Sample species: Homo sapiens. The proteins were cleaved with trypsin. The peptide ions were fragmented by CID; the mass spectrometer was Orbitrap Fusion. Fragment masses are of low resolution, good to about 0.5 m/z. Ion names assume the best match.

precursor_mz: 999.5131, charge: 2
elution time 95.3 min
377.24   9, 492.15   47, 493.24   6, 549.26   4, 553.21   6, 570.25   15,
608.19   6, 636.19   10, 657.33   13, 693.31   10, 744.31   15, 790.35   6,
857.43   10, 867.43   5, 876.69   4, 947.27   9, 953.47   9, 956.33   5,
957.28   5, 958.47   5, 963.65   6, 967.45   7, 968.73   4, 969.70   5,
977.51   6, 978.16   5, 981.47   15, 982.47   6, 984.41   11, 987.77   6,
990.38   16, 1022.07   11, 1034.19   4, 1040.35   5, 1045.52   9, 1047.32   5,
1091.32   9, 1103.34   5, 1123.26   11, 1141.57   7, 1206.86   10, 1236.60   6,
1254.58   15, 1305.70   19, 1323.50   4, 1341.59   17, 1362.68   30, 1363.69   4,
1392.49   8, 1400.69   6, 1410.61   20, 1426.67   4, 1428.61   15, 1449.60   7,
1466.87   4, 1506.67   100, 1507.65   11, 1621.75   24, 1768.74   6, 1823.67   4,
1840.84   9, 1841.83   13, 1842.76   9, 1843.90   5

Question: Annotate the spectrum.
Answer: {"y5": 570.25, "y6 +S": 657.33, "y7 +S": 744.31, "y8 +L": 857.43, "y9 +T": 958.47, "y10 +S": 1045.52, "y12 +PY": 1305.70, "y13 +G": 1362.68, "y14 +S": 1449.60, "y15 +G": 1506.67, "y16 +D": 1621.75, "b1 +[+229.1629]-F": 377.24, "b2 +D": 492.15, "b3 +G": 549.26, "b4 +S": 636.19, "b5 +G": 693.31, "b6 +P": 790.35, "b7 +Y": 953.47, "b8 +S": 1040.35, "b9 +T": 1141.57, "b10 +L": 1254.58, "b11 +S": 1341.59, "b12 +S": 1428.61, "y5-17": 553.21, "b10-18": 1236.60, "b11-18": 1323.50, "b12-18": 1410.61, "a4": 608.19, "a12": 1400.69, "prec-18^2": 990.38, "b2 isotope": 493.24, "y13 isotope": 1363.69}

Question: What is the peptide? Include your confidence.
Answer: [+229.1629]-FDGSGPYSTLSSPQLGR
Est. probability: 0.99

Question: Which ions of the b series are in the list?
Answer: b1, b2, b3, b4, b5, b6, b7, b8, b9, b10, b11 and b12.